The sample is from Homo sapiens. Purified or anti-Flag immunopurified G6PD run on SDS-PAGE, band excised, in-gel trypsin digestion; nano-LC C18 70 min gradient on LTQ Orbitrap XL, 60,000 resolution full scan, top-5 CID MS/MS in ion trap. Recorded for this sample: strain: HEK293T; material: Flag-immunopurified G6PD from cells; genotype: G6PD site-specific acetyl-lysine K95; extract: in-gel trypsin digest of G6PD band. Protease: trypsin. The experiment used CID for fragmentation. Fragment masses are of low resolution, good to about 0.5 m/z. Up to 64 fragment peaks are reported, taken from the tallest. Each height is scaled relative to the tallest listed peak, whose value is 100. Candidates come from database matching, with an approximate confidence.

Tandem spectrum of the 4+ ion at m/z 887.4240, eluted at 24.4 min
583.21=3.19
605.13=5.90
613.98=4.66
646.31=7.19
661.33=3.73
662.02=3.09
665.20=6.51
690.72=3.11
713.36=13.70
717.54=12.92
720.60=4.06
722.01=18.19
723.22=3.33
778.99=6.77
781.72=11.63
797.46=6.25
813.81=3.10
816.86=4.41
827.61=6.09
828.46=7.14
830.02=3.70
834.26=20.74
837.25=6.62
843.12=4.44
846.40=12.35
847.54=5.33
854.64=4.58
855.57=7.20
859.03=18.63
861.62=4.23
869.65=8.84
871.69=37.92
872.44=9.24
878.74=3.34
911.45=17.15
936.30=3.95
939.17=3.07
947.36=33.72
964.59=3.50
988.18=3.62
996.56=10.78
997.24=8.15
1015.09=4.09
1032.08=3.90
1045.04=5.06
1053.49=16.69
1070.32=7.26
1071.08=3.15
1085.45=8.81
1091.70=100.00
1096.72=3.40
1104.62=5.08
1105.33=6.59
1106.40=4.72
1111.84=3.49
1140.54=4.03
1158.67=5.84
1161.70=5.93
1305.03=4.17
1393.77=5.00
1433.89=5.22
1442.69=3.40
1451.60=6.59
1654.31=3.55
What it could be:
#1 DVM(ox)QNHLLQMLCLVAMEKPASTNSDDVRDEK: 0.70
#2 DVMQNHLLQM(ox)LCLVAMEKPASTNSDDVRDEK: 0.30
The fragments leave the site open.
Protein match: Glucose-6-phosphate 1-dehydrogenase (G6PD, P11413)
Position in protein: 258-288
Neutral mass: 3545.667 Da
Assignments (best match):
947.36,y17 2+
722.01,b12 2+
911.45,y16 2+
1053.49,y19 2+
717.54,y13 2+
781.72,y14 2+
996.56,y18 2+
646.31,y5
1104.62,y20 2+
1393.77,b25 2+
1442.69,b12